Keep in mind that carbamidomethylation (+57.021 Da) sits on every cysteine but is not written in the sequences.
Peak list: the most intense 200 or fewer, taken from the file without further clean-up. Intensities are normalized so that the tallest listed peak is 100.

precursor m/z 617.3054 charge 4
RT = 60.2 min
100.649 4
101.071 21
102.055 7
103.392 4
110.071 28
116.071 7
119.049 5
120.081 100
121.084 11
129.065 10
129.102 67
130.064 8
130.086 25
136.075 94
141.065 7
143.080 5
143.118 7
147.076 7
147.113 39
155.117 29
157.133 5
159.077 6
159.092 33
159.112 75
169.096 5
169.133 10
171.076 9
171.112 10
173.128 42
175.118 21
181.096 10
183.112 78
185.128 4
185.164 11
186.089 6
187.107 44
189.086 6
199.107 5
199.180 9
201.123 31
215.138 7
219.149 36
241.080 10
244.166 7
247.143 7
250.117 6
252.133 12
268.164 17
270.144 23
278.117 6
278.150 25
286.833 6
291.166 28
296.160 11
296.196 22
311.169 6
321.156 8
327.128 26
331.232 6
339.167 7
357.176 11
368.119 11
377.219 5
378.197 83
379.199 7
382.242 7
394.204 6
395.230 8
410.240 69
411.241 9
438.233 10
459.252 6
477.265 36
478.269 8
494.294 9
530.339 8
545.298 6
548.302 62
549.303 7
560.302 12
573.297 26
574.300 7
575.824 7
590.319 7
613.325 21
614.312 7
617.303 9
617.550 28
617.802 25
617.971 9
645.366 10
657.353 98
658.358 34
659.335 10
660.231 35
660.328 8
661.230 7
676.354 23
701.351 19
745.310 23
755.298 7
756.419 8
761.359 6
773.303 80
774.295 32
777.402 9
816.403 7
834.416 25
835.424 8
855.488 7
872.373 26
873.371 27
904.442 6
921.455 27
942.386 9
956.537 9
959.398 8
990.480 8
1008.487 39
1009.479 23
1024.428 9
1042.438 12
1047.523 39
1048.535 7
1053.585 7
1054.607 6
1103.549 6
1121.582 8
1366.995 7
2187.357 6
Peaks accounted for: 136.075 [imm(Y)]; 378.197 [y4]; 773.303 [b6]; 129.102 [y1-18]; 548.302 [y6]; 1008.487 [y11]; 147.113 [y1]; 477.265 [y5]; 660.231 [b5]; 110.071 [imm(H)]; 291.166 [y3]; 921.455 [y10]; 873.371 [b7 iso1]; 872.373 [b7]; 834.416 [y9]; 130.086 [y1-17]; 676.354 [y7]; 745.310 [a6]; 101.071 [imm(Q)]; 1042.438 [b9-18]; 368.119 [internal-HDD]; 659.335 [y7-17]; 777.402 [y8]; 617.303 [prec^4]; 478.269 [y5 iso1]; 990.480 [y11-18]; 835.424 [y9 iso1]; 959.398 [b8]; 1121.582 [y12]; 816.403 [y9-18]; 661.230 [b5 iso1]; 379.199 [y4 iso1]; 549.303 [y6 iso1]; 102.055 [imm(E)]; 755.298 [b6-18]; 459.252 [y5-18]; 904.442 [y10-17]; 1103.549 [y12-18]
Possible peptides:
1) YEHDDIVSTVSVLSSGTQAVSGSK | 0.99
PTMs: none | Precursor error: +0.1 ppm | Explained intensity: 38% | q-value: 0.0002

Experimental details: Sample: Homo sapiens. Cleavage enzyme: trypsin. Acquisition details: instrument Q Exactive, fragmentation HCD.